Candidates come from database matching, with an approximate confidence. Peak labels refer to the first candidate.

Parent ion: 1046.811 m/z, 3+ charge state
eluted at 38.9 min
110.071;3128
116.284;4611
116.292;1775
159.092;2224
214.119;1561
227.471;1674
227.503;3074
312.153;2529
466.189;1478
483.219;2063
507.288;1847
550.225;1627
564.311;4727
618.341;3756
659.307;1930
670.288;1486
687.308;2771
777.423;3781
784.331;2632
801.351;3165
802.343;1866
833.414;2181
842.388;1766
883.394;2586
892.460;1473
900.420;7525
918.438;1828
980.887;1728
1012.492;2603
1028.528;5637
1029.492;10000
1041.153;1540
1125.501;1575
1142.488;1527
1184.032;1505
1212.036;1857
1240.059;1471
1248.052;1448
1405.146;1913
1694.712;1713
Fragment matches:
ion	m/z
y6	618.341
y22^2	1184.032
y23^2	1248.052
y25^2	1405.146
b14	1694.712
y17-H2O^2	842.388
b3-H2O	312.153
imm. H	110.071
imm. W	159.092
Interpretation: VTEWQQTYTYDSGIHSGANTC[Carbamidomethyl]VPSLSSK, carrying a sodium ion in place of a proton (+21.982 Da) at an undetermined site
Confidence: weak
Measured neutral mass: 3137.411 Da

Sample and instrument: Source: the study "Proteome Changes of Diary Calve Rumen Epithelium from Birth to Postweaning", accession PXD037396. Taxon: Bos taurus. Recorded for this sample: strain: Holstein; material: rumen epithelium. The protease used was trypsin. Fragmentation by HCD; spectra measured on Q Exactive HF.